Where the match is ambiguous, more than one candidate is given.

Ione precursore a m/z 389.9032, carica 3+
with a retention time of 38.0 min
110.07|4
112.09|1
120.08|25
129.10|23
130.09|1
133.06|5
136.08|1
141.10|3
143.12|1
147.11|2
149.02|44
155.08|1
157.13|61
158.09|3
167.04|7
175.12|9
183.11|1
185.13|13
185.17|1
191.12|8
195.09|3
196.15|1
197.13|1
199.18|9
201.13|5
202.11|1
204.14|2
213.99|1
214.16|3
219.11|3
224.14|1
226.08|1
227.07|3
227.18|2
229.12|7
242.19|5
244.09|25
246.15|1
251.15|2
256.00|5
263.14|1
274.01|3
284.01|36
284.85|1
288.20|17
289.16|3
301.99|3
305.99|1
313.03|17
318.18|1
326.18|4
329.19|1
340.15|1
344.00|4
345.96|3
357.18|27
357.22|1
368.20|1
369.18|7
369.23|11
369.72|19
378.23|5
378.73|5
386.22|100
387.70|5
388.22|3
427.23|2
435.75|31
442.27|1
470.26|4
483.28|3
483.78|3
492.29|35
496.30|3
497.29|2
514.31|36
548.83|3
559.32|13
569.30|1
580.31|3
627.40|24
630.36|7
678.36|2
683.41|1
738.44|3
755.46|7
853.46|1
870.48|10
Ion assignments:
386.22 y4
157.13 a2
514.31 y5
492.29 y9^2
435.75 y8^2
357.18 IDQ internal
244.09 DQ internal
627.40 y6
369.72 y7-NH3^2
185.13 b2
870.48 y8
175.12 y1
199.18 LI-CO internal
229.12 ID internal
755.46 y7
242.19 LK internal
378.23 y7^2
201.13 ID-CO internal
470.26 LIDQ internal
548.83 y10^2
289.16 y3
483.78 y9-NH3^2
483.28 y9-H2O^2
158.09 y1-NH3
497.29 b10^2
227.18 LI internal
427.23 y8-NH3^2
853.46 y8-NH3
368.20 y4-H2O
155.08 PG internal
112.09 imm. R-NH3
Proposed sequence: ALIDQLKPGGR
Assignment confidence: 0.99
Mods: none | Molecular formula: C51H90N16O15 | Calculated mass: 1166.6772 Da | Precursor mass error: +9.1 ppm | Residues whose order the peaks leave open: none

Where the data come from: Sampled organism(s): Homo sapiens. Fragmentation used: HCD.